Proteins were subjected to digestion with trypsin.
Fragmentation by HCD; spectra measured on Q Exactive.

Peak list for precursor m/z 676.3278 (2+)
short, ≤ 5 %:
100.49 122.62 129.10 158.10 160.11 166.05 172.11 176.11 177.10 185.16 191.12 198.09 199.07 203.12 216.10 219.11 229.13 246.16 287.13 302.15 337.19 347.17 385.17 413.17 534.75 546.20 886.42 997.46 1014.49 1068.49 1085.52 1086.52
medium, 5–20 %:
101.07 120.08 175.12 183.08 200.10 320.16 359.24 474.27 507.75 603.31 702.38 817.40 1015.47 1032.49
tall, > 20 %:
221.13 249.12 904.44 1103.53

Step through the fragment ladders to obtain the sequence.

Neutral precursor mass: 1350.641 Da, from m/z 676.3278 at charge 2+.

y series, C-terminal end first, starting from the mass of water plus a proton (19.018):
y1 175.12: +156.10 = R
y2 246.16: +71.04 = A
y3 359.24: +113.08 = L/I
y4 474.27: +115.03 = D
y5 603.31: +129.04 = E
y6 702.38: +99.07 = V
y7 817.40: +115.02 = D
y8 904.44: +87.04 = S
y9 1032.49: +128.05 = Q
y10 1103.53: +71.04 = A
From the final y ion to the whole peptide (MH+): 248.12 = a gap that could be F + T

We read the b series from the N-terminus, starting from a proton (1.007):
b2 249.12: +248.11 = a gap that could be F + T
b3 320.16: +71.04 = A

What the steps support is {248.11}AQSDVEDLAR; they leave the rest open. Leu and Ile weigh the same, so both are written L.

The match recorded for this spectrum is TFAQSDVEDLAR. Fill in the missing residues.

TF accounts for the 248.11 gap (calc. 248.116).
The peptide's calculated mass is 1350.642 Da.

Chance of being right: 99%
Annotation: 221.13 is a2, 249.12 is b2, 904.44 is y8, 1103.53 is y10, 120.08 is imm. F, 702.38 is y6, 359.24 is y3, 101.07 is imm. Q, 1032.49 is y9, 817.40 is y7, 200.10 is AQ internal, 603.31 is y5, 175.12 is y1, 320.16 is b3, 1015.47 is y9-NH3, 474.27 is y4, 507.75 is y9-H2O++, 246.16 is y2, 1014.49 is y9-H2O, 302.15 is b3-H2O, 191.12 is FA-CO internal, 219.11 is FA internal, 287.13 is AQS internal, 1086.52 is y10-H2O isotope, 1085.52 is y10-H2O, 229.13 is y2-NH3, 216.10 is QS internal, 886.42 is y8-H2O, 172.11 is AQ-CO internal, 198.09 is QS-H2O internal, 347.17 is FAQ internal